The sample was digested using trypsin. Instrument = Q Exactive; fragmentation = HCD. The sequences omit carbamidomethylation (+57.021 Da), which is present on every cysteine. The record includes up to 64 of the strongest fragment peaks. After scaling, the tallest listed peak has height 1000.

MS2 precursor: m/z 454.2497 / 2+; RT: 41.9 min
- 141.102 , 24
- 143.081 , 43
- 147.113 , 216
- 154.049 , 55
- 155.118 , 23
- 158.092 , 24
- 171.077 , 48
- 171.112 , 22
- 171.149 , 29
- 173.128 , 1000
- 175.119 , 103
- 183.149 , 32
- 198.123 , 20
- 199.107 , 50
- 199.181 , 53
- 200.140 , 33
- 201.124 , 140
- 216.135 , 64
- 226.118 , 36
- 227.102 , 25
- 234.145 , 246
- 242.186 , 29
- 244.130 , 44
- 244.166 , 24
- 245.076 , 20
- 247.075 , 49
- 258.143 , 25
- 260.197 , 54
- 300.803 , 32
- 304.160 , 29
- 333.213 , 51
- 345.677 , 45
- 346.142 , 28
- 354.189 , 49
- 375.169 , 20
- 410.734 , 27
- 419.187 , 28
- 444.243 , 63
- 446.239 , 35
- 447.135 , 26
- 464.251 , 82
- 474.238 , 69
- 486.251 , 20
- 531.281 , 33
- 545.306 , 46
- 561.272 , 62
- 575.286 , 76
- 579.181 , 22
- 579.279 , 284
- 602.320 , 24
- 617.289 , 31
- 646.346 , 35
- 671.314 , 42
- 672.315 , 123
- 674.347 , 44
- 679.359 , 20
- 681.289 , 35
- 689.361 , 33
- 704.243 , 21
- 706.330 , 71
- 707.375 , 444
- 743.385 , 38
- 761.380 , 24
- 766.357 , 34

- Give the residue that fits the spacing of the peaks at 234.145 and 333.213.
  A residue mass of 99.068, that of valine (V), matches the observed gap of 99.068.

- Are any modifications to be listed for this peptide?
  No, none.

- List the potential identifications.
    SLKDMVSK - almost certain, 99%

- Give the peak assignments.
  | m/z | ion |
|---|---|
| 147.11 | y1 |
| 173.13 | a2 |
| 201.12 | b2 |
| 216.14 | y2-H2O |
| 234.15 | y2 |
| 242.19 | int(LK) |
| 244.13 | int(KD) |
| 247.08 | int(DM) |
| 333.21 | y3 |
| 345.68 | y6-NH3^2 |
| 346.14 | int(DMV) |
| 354.19 | y6^2 |
| 375.17 | int(KDM) |
| 410.73 | y7^2 |
| 444.24 | b4 |
| 446.24 | y4-H2O |
| 464.25 | y4 |
| 474.24 | int(KDMV) |
| 561.27 | y5-H2O |
| 575.29 | b5 |
| 579.28 | y5 |
| 674.35 | b6 |
| 689.36 | y6-H2O |
| 707.38 | y6 |
| 743.39 | b7-H2O |
| 761.38 | b7 |

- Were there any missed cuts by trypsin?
  1 missed, following K3.

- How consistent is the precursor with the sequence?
  Calc. m/z 454.2495, error +0.4 ppm.

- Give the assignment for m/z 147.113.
  m/z 147.113 is y1: the last residue (K), charge 1+.